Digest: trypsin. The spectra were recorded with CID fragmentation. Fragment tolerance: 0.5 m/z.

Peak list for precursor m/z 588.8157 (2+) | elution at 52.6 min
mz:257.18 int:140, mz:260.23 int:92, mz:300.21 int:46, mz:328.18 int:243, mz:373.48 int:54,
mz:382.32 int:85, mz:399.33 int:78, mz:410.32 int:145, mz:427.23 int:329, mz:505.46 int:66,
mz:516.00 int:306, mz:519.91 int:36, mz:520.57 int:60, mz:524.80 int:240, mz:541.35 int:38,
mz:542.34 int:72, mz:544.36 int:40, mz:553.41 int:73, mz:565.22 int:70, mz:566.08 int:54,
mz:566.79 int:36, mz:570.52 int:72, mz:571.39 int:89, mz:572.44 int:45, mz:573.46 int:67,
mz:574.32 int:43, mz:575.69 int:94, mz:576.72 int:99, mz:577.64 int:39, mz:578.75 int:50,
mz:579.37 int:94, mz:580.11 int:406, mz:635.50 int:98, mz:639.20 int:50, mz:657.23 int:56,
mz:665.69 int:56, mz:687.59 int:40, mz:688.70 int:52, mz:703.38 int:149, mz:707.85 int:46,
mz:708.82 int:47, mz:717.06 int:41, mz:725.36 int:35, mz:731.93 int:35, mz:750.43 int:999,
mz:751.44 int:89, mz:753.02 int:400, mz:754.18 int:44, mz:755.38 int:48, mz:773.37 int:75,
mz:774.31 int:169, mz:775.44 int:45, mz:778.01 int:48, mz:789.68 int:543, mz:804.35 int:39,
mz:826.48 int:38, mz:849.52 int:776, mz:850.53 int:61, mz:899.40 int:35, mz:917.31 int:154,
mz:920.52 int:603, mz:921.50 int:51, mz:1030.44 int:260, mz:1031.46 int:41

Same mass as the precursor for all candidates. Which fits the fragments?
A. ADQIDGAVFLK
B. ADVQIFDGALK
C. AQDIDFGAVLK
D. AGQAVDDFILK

AGQAVDDFILK, labeled D.

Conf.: 99%
What each peak is: 257.18 is b_3, 260.23 is y_2, 300.21 is a_4, 328.18 is b_4, 410.32 is b_5-NH3, 427.23 is b_5, 516.00 is y_9-H2O^2, 524.80 is y_9^2, 542.34 is b_6, 553.41 is y_10^2, 580.11 is p-H2O^2, 635.50 is y_5, 639.20 is b_7-H2O, 657.23 is b_7, 750.43 is y_6, 751.44 is y_6+i, 804.35 is b_8, 849.52 is y_7, 850.53 is y_7+i, 899.40 is b_9-H2O, 917.31 is b_9, 920.52 is y_8, 921.50 is y_8+i, 1030.44 is b_10